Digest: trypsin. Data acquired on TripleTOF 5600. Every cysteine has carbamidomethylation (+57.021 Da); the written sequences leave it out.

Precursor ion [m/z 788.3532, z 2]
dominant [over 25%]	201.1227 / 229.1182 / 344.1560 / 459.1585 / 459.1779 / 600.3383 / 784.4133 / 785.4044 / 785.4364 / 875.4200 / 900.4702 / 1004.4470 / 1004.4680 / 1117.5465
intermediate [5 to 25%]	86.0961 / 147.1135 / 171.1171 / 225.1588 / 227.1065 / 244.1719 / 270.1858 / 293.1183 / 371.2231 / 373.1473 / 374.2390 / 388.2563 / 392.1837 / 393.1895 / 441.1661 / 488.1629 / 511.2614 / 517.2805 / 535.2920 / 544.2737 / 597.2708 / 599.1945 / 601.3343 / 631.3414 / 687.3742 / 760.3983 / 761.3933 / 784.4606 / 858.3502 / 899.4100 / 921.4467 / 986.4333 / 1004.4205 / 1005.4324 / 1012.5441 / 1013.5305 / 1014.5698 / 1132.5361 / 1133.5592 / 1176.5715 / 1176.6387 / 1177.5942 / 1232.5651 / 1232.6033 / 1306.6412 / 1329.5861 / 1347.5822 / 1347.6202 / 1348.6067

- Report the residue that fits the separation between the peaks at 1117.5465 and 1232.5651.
  The spacing of 115.0186 matches aspartate (D), whose residue mass is 115.0269.

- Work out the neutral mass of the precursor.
  1574.692 Da, calculated as (m/z − 1.00728) × 2.

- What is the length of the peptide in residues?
  Length: 13 residues.

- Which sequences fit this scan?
  DLDDIEDENEQLK
Confidence in the match: firm

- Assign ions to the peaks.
  147.1135 [y1], 388.2563 [y3], 631.3414 [y5], 760.3983 [y6], 875.4200 [y7], 1004.4470 [y8], 1117.5465 [y9], 1232.5651 [y10], 1347.5822 [y11], 229.1182 [b2], 459.1779 [b4], 371.2231 [y3-NH3], 986.4333 [y8-H2O], 1329.5861 [y11-H2O], 441.1661 [b4-H2O], 201.1227 [a2], 488.1629 [int(EDEN)], 86.0961 [imm(L/I)]

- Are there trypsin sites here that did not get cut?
  None were missed.